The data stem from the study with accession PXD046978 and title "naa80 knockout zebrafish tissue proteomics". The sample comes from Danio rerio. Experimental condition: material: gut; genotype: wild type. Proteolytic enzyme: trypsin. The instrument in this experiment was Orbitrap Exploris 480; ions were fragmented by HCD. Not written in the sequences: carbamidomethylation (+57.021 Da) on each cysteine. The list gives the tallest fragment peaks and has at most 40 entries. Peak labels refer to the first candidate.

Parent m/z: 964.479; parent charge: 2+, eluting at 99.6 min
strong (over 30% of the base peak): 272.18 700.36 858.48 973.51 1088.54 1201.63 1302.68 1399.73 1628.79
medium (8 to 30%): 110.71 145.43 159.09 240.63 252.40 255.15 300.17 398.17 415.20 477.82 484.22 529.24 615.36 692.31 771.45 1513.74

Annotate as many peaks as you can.
y6 615.36; y8 771.45; y9 858.48; y10 973.51; y11 1088.54; y12 1201.63; y13 1302.68; y14 1399.73; y14++ 700.36; y16 1628.79; b2 300.17; b3 415.20; b4 529.24; a2 272.18; W immonium 159.09

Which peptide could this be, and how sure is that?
{"WIDNPTLDDSGVGQAAIR": "99%"}

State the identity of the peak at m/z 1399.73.
m/z 1399.73 represents y14, namely the last 14 residues (PTLDDSGVGQAAIR), charge 1+.

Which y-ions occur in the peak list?
y6, y8, y9, y10, y11, y12, y13, y14 and y16.

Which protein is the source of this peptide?
Vinculin (vclb, A0A0S2I7K2), residues 503 to 520.